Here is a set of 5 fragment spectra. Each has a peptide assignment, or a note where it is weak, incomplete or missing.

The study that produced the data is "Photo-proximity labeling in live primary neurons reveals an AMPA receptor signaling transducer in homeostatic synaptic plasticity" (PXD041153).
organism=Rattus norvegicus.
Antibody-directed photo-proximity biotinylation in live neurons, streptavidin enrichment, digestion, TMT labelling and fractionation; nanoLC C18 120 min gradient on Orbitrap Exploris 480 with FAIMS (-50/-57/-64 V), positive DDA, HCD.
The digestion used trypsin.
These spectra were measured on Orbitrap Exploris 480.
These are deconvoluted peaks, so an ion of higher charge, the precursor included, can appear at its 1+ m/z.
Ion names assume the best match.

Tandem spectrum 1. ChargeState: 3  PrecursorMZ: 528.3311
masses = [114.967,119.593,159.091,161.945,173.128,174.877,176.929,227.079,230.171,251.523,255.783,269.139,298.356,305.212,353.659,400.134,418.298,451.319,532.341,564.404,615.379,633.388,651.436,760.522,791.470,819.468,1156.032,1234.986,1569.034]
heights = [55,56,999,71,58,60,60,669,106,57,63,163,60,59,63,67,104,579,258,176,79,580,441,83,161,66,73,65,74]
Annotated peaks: 451.319 is y1 +K(tmtpro), 564.404 is y2 +L, 651.436 is y3 +S, 418.298 is b1 +(tmtpro)-L, 532.341 is b2 +N, 633.388 is b3 +T, 819.468 is b4 +W, 615.379 is b3-H2O, 791.470 is a4, 159.091 is Imm-W, 305.212 is cleaved tag
Assignment: (tmtpro)-LNTWISLK(tmtpro) (very strong)

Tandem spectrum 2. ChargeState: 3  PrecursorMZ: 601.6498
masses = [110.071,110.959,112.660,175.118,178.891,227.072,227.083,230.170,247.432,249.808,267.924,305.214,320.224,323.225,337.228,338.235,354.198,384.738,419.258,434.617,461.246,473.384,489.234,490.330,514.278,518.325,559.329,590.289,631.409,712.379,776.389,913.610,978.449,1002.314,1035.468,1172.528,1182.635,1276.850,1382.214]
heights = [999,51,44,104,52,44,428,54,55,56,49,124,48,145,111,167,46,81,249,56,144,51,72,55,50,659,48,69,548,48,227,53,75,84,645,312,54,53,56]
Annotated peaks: 175.118 is y1 +R, 461.246 is y4 +SAQ, 590.289 is y5 +E, 776.389 is y7 +SV, 978.449 is y9 +SD, 1035.468 is y10 +G, 1172.528 is y11 +H, 419.258 is b1 +(tmtpro)-N, 518.325 is b2 +V, 631.409 is b3 +I, 384.738 is b4++ +H, 514.278 is b7++ +GSD, 490.330 is a2, 110.071 is Imm-H, 305.214 is cleaved tag
Assignment: (tmtpro)-NVIHGSDSVESAQR (very strong)

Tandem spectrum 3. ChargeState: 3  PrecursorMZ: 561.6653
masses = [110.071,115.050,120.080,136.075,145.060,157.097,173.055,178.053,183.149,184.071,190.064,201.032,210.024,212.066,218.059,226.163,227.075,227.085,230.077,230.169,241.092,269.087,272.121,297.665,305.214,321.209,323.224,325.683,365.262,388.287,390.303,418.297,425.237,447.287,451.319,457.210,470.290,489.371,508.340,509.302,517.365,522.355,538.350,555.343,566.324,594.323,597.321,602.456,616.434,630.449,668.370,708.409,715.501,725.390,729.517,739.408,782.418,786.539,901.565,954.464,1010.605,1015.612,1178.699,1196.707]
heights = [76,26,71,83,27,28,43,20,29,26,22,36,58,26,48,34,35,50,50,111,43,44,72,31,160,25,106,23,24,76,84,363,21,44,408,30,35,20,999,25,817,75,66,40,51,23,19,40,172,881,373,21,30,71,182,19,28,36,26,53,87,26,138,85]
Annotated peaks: 451.319 is y1 +K(tmtpro), 226.163 is y1++, 508.340 is y2 +G, 668.370 is y3 +C(cam), 725.390 is y4 +G, 782.418 is y5 +G, 954.464 is y7 +GD, 418.297 is b1 +(tmtpro)-I, 517.365 is b2 +V, 630.449 is b3 +I, 729.517 is b4 +V, 786.539 is b5 +G, 901.565 is b6 +D, 1015.612 is b8 +GG, 390.303 is a1, 489.371 is a2, 602.456 is a3, 115.050 is int(GG), 145.060 is int(GD-CO), 157.097 is int(VG), 173.055 is int(GD), 190.064 is int(GC(cam)-CO), 218.059 is int(GC(cam)), 230.077 is int(GDG), 272.121 is int(VGD), 305.214 is cleaved tag
Assignment: (tmtpro)-IVIVGDGGC(cam)GK(tmtpro) (very strong)

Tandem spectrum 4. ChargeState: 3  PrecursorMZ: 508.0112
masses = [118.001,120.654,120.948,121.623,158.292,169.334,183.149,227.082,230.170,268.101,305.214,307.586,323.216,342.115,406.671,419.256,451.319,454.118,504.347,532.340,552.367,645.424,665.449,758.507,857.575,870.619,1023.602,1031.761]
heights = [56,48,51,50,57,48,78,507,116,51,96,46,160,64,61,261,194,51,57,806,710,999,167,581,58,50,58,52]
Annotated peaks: 451.319 is y1 +K(tmtpro), 552.367 is y2 +T, 665.449 is y3 +L, 419.256 is b1 +(tmtpro)-N, 532.340 is b2 +I, 645.424 is b3 +L, 758.507 is b4 +I, 857.575 is b5 +V, 504.347 is a2, 305.214 is cleaved tag
Assignment: (tmtpro)-NILIVLTK(tmtpro) (very strong)

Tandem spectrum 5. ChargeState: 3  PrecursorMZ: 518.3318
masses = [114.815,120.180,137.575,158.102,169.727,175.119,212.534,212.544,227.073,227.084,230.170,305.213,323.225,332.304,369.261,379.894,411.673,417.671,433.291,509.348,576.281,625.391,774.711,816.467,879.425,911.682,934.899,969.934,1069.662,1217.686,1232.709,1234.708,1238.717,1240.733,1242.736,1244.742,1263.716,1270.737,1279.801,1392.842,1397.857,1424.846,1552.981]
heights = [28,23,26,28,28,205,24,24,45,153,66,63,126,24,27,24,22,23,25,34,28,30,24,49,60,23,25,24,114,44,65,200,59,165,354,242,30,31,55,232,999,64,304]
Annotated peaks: 175.119 is y1 +R, 816.467 is y7, 369.261 is b1++ +(tmtpro)-K(tmtpro), 433.291 is b2++ +Q, 1069.662 is b4 +FG, 1279.801 is b6 +PL, 1552.981 is precursor, 305.213 is cleaved tag
Assignment: (tmtpro)-K(tmtpro)QFGPLVR (moderate)